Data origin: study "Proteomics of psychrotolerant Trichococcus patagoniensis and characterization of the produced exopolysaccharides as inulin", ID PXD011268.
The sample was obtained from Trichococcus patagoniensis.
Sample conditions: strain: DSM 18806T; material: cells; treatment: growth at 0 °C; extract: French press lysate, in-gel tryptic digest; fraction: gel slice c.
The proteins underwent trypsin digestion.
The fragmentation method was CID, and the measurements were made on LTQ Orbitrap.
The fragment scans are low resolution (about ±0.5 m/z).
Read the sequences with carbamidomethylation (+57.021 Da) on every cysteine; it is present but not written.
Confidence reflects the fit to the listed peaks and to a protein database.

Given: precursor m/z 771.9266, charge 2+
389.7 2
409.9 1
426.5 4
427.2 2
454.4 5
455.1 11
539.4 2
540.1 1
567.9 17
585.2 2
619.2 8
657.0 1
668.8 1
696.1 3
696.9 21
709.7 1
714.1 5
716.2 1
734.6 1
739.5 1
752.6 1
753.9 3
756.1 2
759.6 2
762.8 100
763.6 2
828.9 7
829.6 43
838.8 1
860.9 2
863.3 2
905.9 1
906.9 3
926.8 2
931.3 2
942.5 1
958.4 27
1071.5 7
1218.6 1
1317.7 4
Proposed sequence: QPVFLEPLPAFER (secure)
Precursor error: +9.3 ppm
Backbone bonds with an ion: 5 of 12
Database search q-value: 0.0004
Protein match: RNA-binding protein KhpB (khpB, A0A2T5IIM1)
Location: 227-239
Observed mass: 1541.839 Da
Stretches of unproven order: Q1-P2, V3-F4, P7-L8, P9-R13
Assigned peaks:
| m/z | ion |
|---|---|
| 619.2 | y5 |
| 829.6 | y7 |
| 958.4 | y8 |
| 1071.5 | y9 |
| 1317.7 | y11 |
| 455.1 | b4-NH3 |
| 762.8 | p-H2O++ |